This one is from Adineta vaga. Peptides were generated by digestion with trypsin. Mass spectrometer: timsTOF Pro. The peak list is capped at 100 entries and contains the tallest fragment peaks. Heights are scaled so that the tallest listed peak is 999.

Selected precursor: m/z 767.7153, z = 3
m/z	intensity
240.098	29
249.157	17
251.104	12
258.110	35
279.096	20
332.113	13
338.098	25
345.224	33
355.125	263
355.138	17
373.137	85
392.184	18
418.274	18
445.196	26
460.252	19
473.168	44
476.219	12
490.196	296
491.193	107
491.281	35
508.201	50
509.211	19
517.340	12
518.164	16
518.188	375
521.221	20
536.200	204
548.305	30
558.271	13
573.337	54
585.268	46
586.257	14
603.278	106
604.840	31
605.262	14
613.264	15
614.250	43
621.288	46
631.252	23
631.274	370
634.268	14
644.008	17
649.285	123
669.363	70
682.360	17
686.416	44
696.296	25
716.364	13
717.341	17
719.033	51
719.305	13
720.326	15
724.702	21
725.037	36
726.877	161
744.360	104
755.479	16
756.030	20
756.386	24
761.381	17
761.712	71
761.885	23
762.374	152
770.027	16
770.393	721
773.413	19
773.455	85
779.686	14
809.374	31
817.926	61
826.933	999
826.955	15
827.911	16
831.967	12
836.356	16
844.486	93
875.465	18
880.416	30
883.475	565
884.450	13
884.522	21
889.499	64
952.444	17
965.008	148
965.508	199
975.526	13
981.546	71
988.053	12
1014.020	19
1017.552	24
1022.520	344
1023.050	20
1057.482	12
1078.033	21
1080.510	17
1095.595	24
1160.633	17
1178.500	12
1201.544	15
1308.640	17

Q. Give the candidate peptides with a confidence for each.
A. EQDYIISDELNHASIIDGIR
Est. probability: 0.99

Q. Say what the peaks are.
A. 240.098 (b2-H2O), 251.104 (internal-DY-CO), 258.110 (b2), 279.096 (internal-DY), 345.224 (y3), 355.125 (b3-H2O), 373.137 (b3), 392.184 (internal-DYI), 445.196 (internal-ISDE), 460.252 (y4), 491.281 (y9^2), 518.188 (b4-H2O), 536.200 (b4), 548.305 (y10^2), 573.337 (y5), 604.840 (y11^2), 621.288 (a5), 631.274 (b5-H2O), 649.285 (b5), 669.363 (y12^2), 686.416 (y6), 720.326 (b12-H2O^2), 724.702 (y19^3), 725.037 (y19^3+i), 726.877 (y13^2), 744.360 (b6-H2O), 761.381 (y14-H2O^2), 761.712 (precursor-H2O^3), 761.885 (y14-NH3^2), 762.374 (b6), 770.393 (y14^2), 773.455 (y7), 817.926 (y15-H2O^2), 826.933 (y15^2), 844.486 (y8), 883.475 (y16^2), 965.008 (y17^2), 965.508 (y17^2+i), 981.546 (y9), 1014.020 (y18-NH3^2), 1022.520 (y18^2), 1078.033 (y19-NH3^2), 1095.595 (y10)